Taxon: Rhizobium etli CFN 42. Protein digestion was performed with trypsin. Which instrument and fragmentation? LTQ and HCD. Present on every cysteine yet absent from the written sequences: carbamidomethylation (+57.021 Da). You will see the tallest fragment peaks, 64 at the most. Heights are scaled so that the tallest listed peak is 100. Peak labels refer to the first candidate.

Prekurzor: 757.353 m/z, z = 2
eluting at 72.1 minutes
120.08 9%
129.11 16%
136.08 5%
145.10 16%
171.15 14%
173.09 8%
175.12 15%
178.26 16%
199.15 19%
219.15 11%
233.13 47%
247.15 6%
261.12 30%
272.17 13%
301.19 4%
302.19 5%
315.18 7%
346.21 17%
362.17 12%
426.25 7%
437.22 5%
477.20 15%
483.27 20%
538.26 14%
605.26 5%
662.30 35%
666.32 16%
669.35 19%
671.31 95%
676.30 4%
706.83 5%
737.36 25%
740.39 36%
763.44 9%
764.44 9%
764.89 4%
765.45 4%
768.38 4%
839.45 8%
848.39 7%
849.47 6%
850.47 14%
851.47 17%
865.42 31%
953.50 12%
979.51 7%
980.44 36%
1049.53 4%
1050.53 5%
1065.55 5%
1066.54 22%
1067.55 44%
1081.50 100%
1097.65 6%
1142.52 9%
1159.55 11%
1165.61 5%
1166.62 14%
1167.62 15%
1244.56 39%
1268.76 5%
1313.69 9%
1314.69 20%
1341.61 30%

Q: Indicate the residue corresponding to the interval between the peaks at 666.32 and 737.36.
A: That is a gap of 71.04, so it matches alanine (A) (residue mass 71.04).

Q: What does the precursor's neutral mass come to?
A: The value is 1512.691 Da, the product of (m/z − 1.00728) and 2.

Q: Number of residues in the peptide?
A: It has 13 residues.

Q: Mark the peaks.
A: 175.12 y1, 437.22 y3, 538.26 y4, 666.32 y5, 737.36 y6, 865.42 y7, 1081.50 y9, 1244.56 y10, 1341.61 y11, 671.31 y11^2, 706.83 y12^2, 173.09 b2, 662.30 y11-18^2, 145.10 a2, 233.13 internal-PY-28, 261.12 internal-PY, 362.17 internal-PYT, 477.20 internal-PYTD, 605.26 internal-PYTDQ, 676.30 internal-PYTDQA, 120.08 F immonium, 136.08 Y immonium

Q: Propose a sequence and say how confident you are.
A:
1) TAPYTDQAQTFDR (prob. 0.99)